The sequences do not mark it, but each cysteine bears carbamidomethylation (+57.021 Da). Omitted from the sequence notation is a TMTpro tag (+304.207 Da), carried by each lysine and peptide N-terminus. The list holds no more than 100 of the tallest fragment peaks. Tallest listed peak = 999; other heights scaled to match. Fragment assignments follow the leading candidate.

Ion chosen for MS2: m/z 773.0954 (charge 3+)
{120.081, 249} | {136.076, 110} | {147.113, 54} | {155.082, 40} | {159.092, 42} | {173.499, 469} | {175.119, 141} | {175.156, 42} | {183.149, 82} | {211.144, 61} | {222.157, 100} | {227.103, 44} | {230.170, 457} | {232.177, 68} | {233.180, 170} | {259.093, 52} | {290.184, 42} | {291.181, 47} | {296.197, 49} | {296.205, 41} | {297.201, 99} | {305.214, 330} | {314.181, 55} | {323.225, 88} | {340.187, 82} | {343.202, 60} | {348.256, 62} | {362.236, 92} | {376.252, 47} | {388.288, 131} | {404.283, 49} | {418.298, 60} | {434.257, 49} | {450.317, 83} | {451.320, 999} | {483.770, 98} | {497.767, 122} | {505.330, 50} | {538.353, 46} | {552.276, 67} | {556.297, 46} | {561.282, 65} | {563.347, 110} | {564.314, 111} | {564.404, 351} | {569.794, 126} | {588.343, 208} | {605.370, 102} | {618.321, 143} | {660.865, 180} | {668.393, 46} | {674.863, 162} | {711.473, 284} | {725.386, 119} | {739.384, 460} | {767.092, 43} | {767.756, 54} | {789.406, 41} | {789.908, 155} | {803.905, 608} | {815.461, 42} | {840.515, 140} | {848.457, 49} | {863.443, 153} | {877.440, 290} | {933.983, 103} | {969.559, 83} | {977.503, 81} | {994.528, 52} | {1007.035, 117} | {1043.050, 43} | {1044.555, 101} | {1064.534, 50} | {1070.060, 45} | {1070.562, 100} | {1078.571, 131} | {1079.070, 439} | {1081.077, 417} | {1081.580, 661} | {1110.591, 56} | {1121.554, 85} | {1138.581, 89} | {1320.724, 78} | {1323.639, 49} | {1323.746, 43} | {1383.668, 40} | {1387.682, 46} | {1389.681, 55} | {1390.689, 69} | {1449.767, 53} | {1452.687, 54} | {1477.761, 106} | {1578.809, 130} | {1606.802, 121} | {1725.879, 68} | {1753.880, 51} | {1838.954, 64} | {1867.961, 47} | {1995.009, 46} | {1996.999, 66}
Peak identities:
* 451.320 = y1
* 564.404 = y2
* 711.473 = y3
* 840.515 = y4
* 969.559 = y5
* 1323.746 = y9
* 362.236 = b1
* 605.370 = b3
* 994.528 = b6
* 497.767 = b6++
* 1138.581 = b8
* 569.794 = b8++
* 618.321 = b9++
* 674.863 = b10++
* 1477.761 = b11
* 739.384 = b11++
* 1606.802 = b12
* 803.905 = b12++
* 1753.880 = b13
* 877.440 = b13++
* 933.983 = b14++
* 588.343 = b3-NH3
* 343.202 = b4-NH3++
* 848.457 = b5-NH3
* 977.503 = b6-NH3
* 1064.534 = b7-NH3
* 1121.554 = b8-NH3
* 561.282 = b8-NH3++
* 1110.591 = a8
* 1449.767 = a11
* 1578.809 = a12
* 1725.879 = a13
* 767.092 = parent-H2O+++
* 155.082 = int GP
* 183.149 = int PL-CO
* 211.144 = int PL
* 259.093 = int EE
* 340.187 = int PLE
* 120.081 = imm F
* 136.076 = imm Y
* 305.214 = tag ion
First choice: GSRPYESGPLEEFLK, probability 99%
Mods: only the fixed ones | Formula: C93[13C]14H167N21[15N]4O31 | Mass error: +1.4 ppm | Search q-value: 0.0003 | Protein's organism: Rattus norvegicus | Observed mass: 2316.264 Da | Residues the ladder does not order: S2-R3, P4-E6, S7-G8

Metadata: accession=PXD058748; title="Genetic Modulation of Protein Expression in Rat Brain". Sample source (organism): Rattus norvegicus. The enzyme used for digestion was trypsin. Fragmentation: HCD; instrument: Orbitrap Fusion.